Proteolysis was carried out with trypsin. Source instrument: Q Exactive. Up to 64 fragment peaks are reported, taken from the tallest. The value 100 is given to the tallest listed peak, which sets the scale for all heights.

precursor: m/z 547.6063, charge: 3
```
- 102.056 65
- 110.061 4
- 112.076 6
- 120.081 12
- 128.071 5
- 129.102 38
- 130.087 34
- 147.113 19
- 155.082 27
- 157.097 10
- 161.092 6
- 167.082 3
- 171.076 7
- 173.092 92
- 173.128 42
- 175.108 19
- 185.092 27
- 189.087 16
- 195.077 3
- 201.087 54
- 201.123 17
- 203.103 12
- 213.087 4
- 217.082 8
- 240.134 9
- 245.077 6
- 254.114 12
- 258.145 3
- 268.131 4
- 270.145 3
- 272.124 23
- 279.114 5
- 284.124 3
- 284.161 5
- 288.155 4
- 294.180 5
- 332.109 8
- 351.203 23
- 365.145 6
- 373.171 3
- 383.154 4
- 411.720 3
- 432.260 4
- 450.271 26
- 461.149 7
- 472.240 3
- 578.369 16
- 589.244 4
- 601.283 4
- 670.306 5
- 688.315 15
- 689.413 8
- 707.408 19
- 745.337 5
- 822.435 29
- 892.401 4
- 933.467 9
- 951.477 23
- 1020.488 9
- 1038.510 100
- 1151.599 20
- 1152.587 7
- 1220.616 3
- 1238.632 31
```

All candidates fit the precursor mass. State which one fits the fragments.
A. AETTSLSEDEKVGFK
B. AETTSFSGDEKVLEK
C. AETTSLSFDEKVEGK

A
Compare the matched b and y ions: 13 for A, 4 for B and 6 for C.

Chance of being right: 99%
Assignments: 102.056 -> E immonium; 120.081 -> F immonium; 129.102 -> y1-H2O; 130.087 -> y1-NH3; 147.113 -> y1; 157.097 -> int VG; 161.092 -> int TS-CO; 171.076 -> int TS-H2O; 173.092 -> a2; 173.128 -> int SL-CO; 175.108 -> int TT-CO; 185.092 -> int TT-H2O; 189.087 -> int TS; 201.087 -> b2; 201.123 -> int SL; 203.103 -> int TT; 217.082 -> int SE; 240.134 -> int EK-H2O; 245.077 -> int ED; 258.145 -> int EK; 270.145 -> int SLS-H2O; 284.124 -> b3-H2O; 288.155 -> int SLS; 294.180 -> y2; 332.109 -> int SED; 351.203 -> y3; 373.171 -> int DEK; 411.720 -> y7^2; 432.260 -> y4-H2O; 450.271 -> y4; 461.149 -> int SEDE; 472.240 -> int DEKV; 578.369 -> y5; 707.408 -> y6; 822.435 -> y7; 933.467 -> y8-H2O; 951.477 -> y8; 1038.510 -> y9; 1151.599 -> y10; 1220.616 -> y11-H2O; 1238.632 -> y11